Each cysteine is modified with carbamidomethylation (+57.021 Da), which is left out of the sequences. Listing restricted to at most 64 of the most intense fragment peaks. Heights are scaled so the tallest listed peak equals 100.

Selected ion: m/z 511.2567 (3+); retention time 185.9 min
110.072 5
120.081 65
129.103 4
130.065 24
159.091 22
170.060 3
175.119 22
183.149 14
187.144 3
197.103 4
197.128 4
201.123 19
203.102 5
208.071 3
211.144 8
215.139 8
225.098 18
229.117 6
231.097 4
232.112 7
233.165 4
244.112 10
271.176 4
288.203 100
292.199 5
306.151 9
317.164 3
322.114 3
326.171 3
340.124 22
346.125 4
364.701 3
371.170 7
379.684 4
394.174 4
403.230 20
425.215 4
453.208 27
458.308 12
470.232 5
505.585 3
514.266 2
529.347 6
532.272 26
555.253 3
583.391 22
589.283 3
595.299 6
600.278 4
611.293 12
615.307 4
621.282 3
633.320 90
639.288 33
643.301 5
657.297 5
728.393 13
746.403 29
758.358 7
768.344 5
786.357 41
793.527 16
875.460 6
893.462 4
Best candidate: SHDLWFLTES(fo)IR
Est. probability: 90%
Not ruled out: n/a
Modifications: formylation on S10
Chemical formula: C70H102N18O21
Mass error: +1.0 ppm
Matched intensity: 77%
Bond coverage: 10 of 11
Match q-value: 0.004
Order taken from the database: S1-H2
Ion assignments: 175.119 (y1); 288.203 (y2); 403.230 (y3); 532.272 (y4); 633.320 (y5); 317.164 (y5(2+)); 746.403 (y6); 225.098 (b2); 340.124 (b3); 453.208 (b4); 639.288 (b5); 786.357 (b6); 271.176 (y2-17); 514.266 (y4-18); 615.307 (y5-18); 728.393 (y6-18); 364.701 (y6-18(2+)); 875.460 (y7-18); 322.114 (b3-18); 621.282 (b5-18); 768.344 (b6-18); 197.103 (a2); 425.215 (a4); 611.293 (a5); 758.358 (a6); 505.585 (prec-17(3+)); 187.144 (int LT-28); 197.128 (int LT-18); 201.123 (int DL-28); 203.102 (int TE-28); 215.139 (int LT); 229.117 (int DL); 231.097 (int TE); 346.125 (int TES(fo)); 110.072 (H immonium); 120.081 (F immonium); 159.091 (W immonium)

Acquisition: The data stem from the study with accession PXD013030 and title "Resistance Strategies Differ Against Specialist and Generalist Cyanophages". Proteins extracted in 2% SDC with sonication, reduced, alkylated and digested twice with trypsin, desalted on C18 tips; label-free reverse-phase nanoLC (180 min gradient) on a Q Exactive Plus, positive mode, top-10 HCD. Enzyme: trypsin. Dissociation method: HCD.